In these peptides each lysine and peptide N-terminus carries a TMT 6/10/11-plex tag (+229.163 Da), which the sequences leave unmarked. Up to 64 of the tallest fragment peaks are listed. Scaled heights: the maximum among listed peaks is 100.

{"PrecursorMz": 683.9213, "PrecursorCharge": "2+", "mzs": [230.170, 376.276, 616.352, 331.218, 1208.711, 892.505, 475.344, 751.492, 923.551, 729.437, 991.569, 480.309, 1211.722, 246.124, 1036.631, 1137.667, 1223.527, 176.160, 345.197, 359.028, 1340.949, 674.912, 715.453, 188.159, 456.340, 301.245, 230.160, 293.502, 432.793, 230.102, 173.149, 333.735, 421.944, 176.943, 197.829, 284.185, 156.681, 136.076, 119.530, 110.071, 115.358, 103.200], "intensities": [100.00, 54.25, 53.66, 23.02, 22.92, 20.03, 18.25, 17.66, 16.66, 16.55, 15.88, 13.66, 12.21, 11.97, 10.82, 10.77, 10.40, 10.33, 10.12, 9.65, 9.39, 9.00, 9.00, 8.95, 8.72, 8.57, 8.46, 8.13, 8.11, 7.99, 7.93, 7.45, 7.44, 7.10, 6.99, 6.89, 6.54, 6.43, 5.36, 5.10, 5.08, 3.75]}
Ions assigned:
m/z 376.276: y1
m/z 475.344: y2
m/z 751.492: y4
m/z 923.551: y6
m/z 1036.631: y7
m/z 331.218: b1
m/z 616.352: b4
m/z 729.437: b5
m/z 892.505: b6
m/z 991.569: b7
m/z 674.912: parent-H2O++
m/z 136.076: immonium Y
m/z 230.170: intact tag
Likeliest peptide: TLGDLYVK (secure, 99%)
Mods: only the fixed ones; Formula: C58[13C]8H109N11[15N]2O17; Bond coverage: 6 of 7; Protein: Succinate dehydrogenase assembly factor 3 (DLX6, A0A8P0PJW6); Order not shown by the fragments: G3-D4

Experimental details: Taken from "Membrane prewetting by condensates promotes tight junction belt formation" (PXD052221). The sample under study is from Canis lupus familiaris. Proteins were digested with trypsin. Recorded on Orbitrap Fusion Lumos.